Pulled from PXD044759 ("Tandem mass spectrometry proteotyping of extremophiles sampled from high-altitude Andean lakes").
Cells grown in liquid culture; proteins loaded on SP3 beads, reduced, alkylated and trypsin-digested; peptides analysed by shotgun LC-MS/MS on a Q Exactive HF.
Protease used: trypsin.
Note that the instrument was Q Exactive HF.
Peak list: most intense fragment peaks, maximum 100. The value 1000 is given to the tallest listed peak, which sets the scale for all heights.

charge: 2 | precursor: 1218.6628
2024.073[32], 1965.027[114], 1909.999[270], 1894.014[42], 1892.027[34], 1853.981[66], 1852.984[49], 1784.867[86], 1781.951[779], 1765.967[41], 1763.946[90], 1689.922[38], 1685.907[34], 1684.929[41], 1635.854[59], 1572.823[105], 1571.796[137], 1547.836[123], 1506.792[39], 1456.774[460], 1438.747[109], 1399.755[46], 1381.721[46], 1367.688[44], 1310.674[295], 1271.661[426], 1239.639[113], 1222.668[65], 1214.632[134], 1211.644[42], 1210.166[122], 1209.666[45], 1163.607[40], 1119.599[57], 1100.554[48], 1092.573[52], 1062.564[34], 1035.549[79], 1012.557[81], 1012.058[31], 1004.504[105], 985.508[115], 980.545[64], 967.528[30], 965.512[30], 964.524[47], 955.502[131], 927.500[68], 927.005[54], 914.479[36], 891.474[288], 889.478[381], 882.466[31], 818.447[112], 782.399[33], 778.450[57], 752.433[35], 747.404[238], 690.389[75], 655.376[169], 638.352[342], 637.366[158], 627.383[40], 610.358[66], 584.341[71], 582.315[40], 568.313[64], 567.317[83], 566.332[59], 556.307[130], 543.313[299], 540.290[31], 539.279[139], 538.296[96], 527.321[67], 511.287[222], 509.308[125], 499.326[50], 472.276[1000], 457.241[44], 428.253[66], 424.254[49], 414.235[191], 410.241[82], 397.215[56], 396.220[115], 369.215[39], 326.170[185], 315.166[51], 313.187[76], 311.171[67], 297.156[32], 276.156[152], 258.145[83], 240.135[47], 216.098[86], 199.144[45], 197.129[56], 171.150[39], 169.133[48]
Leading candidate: VVNTLGAPIDGKGPIDAAGFAPVEK, probability 99%
PTMs: none | Precursor mass error: +2.1 ppm | Share of listed intensity explained: 79% | Bond coverage: 20 of 24 | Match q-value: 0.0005 | Stretches of unproven order: P14-I15, P22-V23, E24-K25
Fragment assignments: y4 (472.28); y18 (1781.95); y15 (1456.77); y13 (1271.66); y9 (889.48); b7-NH3 (638.35); y5 (543.31); y18++ (891.47); y20 (1910.00); y7 (747.40); int. PIDGK (511.29); b4 (414.24); int. PID (326.17); b7 (655.38); b7-H2O (637.37); y2 (276.16); y16 (1571.80); y12 (1214.63); y20++ (955.50); b5-H2O (509.31); b16 (1547.84); precursor-NH3++ (1210.17); b4-H2O (396.22); b21 (1965.03); y8 (818.45); y15-H2O (1438.75); y10 (1004.50); y18-H2O (1763.95); int. NT (216.10); y2-H2O (258.15); b6-NH3 (567.32); b3 (313.19); y6 (690.39); b6 (584.34); y19++ 13C (927.50); b5 (527.32); int. VNTL (428.25); y19 13C (1853.98); b13 (1222.67); b10 (980.55); b6-H2O (566.33); y23++ (1119.60); b4-NH3 (397.22); int. PV (197.13); y19++ (927.01); int. VNT (315.17); a5 (499.33); y19 (1852.98); y11-NH3 (1100.55); int. PV-CO (169.13); y14 (1399.76); y14-H2O (1381.72); precursor-H2O++ (1209.67); b2 (199.14); b20 (1894.01); a7 (627.38); a2 (171.15); b18 (1689.92); b8 (752.43); y22++ (1062.56); y20-H2O (1892.03); int. VNT-H2O (297.16); y21++ (1012.06); y18-H2O++ (882.47)